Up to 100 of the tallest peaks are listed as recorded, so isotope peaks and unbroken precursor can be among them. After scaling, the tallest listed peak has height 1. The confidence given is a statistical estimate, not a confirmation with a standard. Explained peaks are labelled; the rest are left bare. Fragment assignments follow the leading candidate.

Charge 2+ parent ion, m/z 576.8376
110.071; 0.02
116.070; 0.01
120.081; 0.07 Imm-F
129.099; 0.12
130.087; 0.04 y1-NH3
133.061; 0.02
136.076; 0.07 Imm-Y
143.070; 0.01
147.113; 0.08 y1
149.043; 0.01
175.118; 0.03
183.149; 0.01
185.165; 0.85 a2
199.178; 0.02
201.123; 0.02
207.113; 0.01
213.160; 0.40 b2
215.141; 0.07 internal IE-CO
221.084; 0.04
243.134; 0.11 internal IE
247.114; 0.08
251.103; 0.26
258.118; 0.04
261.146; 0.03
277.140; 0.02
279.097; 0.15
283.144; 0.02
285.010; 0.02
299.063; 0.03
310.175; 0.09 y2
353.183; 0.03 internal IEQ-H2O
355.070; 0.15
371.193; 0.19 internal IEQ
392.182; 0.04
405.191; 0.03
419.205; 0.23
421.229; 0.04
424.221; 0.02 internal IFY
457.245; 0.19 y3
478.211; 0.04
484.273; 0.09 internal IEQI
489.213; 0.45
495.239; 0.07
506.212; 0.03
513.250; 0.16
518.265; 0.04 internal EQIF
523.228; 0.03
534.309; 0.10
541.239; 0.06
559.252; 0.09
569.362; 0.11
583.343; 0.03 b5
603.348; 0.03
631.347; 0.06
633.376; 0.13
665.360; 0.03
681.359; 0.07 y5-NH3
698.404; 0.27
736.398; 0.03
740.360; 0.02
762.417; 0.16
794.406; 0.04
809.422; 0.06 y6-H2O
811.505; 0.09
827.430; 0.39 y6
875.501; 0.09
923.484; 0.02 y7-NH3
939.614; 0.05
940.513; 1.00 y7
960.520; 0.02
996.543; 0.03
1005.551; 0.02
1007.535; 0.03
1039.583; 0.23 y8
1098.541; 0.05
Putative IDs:
1. IVIEQIFYK, secure, 99%
Mods: none
Mass error: +1.4 ppm
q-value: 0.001
Residues the ladder does not order: E4-Q5

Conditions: Digestion of the proteins employed trypsin.